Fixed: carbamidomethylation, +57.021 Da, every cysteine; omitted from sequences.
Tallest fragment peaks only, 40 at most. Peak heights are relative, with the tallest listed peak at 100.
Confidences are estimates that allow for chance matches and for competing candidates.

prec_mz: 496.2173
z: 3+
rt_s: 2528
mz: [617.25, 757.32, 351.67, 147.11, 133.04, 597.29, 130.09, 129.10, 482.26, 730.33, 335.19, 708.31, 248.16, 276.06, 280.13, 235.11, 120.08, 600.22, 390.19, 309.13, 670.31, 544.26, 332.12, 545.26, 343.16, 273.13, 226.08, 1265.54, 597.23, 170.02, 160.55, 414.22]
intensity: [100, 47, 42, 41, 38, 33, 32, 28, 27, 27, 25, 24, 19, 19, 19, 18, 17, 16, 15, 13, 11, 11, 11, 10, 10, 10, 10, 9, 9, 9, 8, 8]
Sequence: ANRCDLCDFSTK
Probability correct: 99%
PTMs: only the fixed ones
Monoisotopic mass: 1485.6340 Da
Error: -2.7 ppm
Protein: Zinc finger protein 761-like (LOC113498703, A0A7E5W2U7)
Location: 212-223
Organism: Trichoplusia ni
Observed mass: 1485.630 Da
Order taken from the database: N2-D5
Annotation: 617.25 is b5 | 757.32 is y6 | 147.11 is y1 | 133.04 is imm(C(cam)) | 597.29 is y5 | 130.09 is y1-NH3 | 129.10 is y1-H2O | 482.26 is y4 | 730.33 is b6 | 335.19 is y3 | 708.31 is y11²⁺ | 248.16 is y2 | 276.06 is int. CD | 235.11 is int. FS | 120.08 is imm(F) | 600.22 is b5-NH3 | 309.13 is b5²⁺

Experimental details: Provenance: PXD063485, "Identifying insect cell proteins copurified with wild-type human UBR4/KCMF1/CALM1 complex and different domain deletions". Organism: Trichoplusia ni. Experimental condition: strain: High Five cells; material: purified recombinant human UBR4/KCMF1/CALM1 complex with copurified insect proteins; extract: HisTrap affinity and size-exclusion purification. Proteolysis: trypsin. Data were collected with HCD fragmentation on Orbitrap Exploris 480.